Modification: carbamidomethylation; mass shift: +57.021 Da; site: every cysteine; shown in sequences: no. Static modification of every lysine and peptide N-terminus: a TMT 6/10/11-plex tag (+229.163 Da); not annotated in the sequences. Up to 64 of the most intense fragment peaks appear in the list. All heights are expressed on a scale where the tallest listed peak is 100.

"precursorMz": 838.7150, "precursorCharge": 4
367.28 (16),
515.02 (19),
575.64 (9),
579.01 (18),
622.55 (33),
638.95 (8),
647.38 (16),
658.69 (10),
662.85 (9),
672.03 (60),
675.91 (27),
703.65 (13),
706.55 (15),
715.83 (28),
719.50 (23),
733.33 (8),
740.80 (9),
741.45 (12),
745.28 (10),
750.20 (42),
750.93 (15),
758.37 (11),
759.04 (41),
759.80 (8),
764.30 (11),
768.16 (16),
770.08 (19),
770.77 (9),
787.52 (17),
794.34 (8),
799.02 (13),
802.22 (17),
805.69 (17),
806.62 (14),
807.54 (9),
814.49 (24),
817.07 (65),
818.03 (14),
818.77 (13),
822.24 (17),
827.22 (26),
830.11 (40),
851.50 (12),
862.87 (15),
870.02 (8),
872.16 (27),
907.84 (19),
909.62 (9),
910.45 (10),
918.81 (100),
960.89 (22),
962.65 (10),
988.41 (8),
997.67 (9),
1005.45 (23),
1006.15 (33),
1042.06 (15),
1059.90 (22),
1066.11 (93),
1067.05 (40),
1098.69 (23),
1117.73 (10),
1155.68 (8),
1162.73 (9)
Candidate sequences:
1. NEKPTQSVSSPEATSGSTGSVEKK [confident]
PTMs: only the fixed ones
Chemical formula: C131[13C]16H247N33[15N]4O50
Calculated monoisotopic mass: 3350.8341 Da
Cleavages seen: 9 of 23
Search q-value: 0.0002
Organism: Homo sapiens
Fragment matches:
ion	m/z
b5++	515.02
b6++	579.01
b7++	622.55
b8++	672.03
y2	733.33
b10++	759.04
y12++	805.69
y13++	870.02
b12++	872.16
b13++	907.84
b4-H2O or y14-H2O++	909.62
y14++	918.81
y16++	1005.45
y18++	1098.69
y19++	1162.73

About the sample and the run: The sample was obtained from Homo sapiens. Sample details: fraction: 2. Enzyme: trypsin. Instrument used: Orbitrap Fusion Lumos. Fragmentation used: CID. MS2 resolution: low (0.5 m/z tolerance).